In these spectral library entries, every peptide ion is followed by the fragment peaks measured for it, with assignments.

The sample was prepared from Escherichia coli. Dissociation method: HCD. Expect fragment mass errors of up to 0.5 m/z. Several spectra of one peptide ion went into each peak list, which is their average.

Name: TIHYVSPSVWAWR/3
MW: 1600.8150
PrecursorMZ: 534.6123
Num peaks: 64
201.1 4
217.1 4
258.2 6 b4(2+)
287.3 20
290.3 4
293.9 6
301.3 18
302.2 6
309.7 8 y4(2+)
320.9 4
344.2 7
352.3 22 b3
353.2 4 b3+i
361.3 15 y2
362.4 5 y2+i
390.7 5
399.6 6
414.6 5
419.2 5
432.3 52 y3
433.3 12 y3+i
434.4 8
443.4 5 b8(2+)
451.4 5 y7(2+)
469.5 10
487.3 10 a4
488.3 4
498.4 4
515.3 21 b4
516.3 8 b4+i
523.4 4
530.4 4
557.2 4
586.3 4
601.3 6
614.4 28 b5
615.4 9 b5+i
618.4 100 y4
619.3 31 y4+i
620.4 5
652.2 5
653.2 8
654.3 4
666.4 5
683.4 16 b6-H2O
684.5 8 b6-H2O+i
685.6 4
701.4 31 b6
702.4 10 b6+i
703.3 4
717.4 18 y5
718.4 10 y5+i
737.4 10
738.4 6
765.5 6
766.5 7
804.5 14 y6
805.5 5 y6+i
867.5 20 b8-H2O
868.5 10 b8-H2O+i
885.6 12 b8
886.5 7 b8+i
966.5 10 b9-H2O
984.5 5 b9
Probability correct: 0.99